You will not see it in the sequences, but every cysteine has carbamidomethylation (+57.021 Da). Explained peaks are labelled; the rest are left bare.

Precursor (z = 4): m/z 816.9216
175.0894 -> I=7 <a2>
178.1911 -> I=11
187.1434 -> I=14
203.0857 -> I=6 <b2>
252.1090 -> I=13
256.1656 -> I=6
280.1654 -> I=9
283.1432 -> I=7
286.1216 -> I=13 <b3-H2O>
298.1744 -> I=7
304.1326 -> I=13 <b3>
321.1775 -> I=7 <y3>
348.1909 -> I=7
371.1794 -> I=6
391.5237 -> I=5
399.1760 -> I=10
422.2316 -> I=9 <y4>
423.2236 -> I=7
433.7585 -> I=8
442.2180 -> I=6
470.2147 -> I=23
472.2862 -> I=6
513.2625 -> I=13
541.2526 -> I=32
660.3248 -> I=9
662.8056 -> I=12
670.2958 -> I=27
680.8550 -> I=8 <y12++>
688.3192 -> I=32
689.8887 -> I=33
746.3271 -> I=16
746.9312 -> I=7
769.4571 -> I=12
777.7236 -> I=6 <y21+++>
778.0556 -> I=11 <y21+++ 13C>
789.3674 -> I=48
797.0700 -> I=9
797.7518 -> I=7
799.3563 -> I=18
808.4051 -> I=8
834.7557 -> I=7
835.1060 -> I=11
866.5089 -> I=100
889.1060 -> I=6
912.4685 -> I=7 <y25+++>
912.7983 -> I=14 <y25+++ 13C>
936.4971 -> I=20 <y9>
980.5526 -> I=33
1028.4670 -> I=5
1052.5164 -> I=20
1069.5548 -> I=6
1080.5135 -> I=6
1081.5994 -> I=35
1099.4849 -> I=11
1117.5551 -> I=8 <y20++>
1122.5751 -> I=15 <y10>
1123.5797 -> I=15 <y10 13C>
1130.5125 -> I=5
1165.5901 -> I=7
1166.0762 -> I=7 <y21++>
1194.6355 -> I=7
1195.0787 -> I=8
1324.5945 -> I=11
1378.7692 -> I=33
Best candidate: MATLLAYLGPPEHKPVADTHWSSLNLTSSK (90%)
Molecular formula: C147H230N38O44S | Matched intensity: 18% | Bond coverage: 10 of 29 | Protein: Neurofibromin (NF1, P21359) | Location: 1539-1568 | Species: Homo sapiens | Residues the ladder does not order: M1-A2, A6-G9, P11-D18, T19-H20, S22-L26, S28-K30
Looks chimeric with: AALPSLTNPPSLSPIR [z=2] - b3 (256.1656), y4 (472.2862), y7 (769.4571), y8 (866.5089), y9 (980.5526), y10 (1081.5994), y13 (1378.7692)

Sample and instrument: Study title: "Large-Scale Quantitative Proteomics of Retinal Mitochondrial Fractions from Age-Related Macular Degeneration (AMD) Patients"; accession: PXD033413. Organism of origin: Homo sapiens. RPE pellets freeze/thawed, differential centrifugation to organelle-enriched fraction; surfactant cocktail extraction, precipitation, on-pellet tryptic digestion; nano-LC (65 cm C18, 180 min) Orbitrap Fusion Lumos DDA, HCD, 240k MS1 (IonStar label-free). Conditions of this sample: material: retinal pigment epithelium, organelle-enriched fraction; clinical group: early AMD (Minnesota Grading System stage 2). The proteins underwent trypsin digestion. Instrument for these spectra: Orbitrap Fusion Lumos.